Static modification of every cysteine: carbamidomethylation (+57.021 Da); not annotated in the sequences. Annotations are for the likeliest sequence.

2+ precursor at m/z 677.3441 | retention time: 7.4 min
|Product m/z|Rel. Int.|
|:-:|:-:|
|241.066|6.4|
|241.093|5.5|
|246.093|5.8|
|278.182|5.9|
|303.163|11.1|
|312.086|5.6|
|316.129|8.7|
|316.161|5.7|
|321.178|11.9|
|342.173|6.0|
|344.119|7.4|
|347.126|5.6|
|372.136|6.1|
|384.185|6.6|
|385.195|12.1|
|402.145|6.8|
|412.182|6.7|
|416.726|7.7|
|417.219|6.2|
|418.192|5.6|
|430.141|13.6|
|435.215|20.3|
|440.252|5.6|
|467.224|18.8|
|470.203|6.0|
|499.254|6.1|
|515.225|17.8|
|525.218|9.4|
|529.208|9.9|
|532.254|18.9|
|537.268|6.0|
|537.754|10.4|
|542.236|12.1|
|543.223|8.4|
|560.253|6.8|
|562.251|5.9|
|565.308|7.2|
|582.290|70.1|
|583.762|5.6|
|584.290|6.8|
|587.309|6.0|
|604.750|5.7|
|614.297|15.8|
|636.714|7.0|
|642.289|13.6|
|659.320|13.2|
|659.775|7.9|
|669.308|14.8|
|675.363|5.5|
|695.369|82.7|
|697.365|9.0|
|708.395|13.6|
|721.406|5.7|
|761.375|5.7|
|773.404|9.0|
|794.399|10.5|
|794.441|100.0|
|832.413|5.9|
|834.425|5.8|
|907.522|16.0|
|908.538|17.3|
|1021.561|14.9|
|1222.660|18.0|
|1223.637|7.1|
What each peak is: {"b_3": 246.093, "y_3-H2O": 303.163, "y_3": 321.178, "y_4-NH3": 418.192, "b_5-NH3": 430.141, "y_4": 435.215, "a_6": 532.254, "b_6-H2O": 542.236, "b_6-NH3": 543.223, "b_6": 560.253, "y_5": 582.290, "b_7-NH3": 642.289, "b_7": 659.320, "y_6": 695.369, "y_7": 794.441, "y_8": 907.522, "y_9": 1021.561, "y_12": 1222.660}
ID: MGGSNLVIFNSSK [99%]
Chemical formula: C58H96N16O19S | Monoisotopic mass: 1352.6758 Da | Matched intensity: 54% | Backbone bonds with an ion: 9 of 12 | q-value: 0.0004 | From protein: Extracellular solute-binding protein family 1 (Cthe_1020, A3DE73) | Observed mass: 1352.674 Da | Specificity: one end was not made by the enzyme | Order not fixed by the main ion series: S11-K13

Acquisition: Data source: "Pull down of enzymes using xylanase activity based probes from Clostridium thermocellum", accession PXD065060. Biological source: Acetivibrio thermocellus DSM 2360. Experimental condition: strain: DSM 2360; material: secretome; medium: MTC medium with cellobiose. The peptides result from digestion with trypsin. These spectra were measured on timsTOF HT.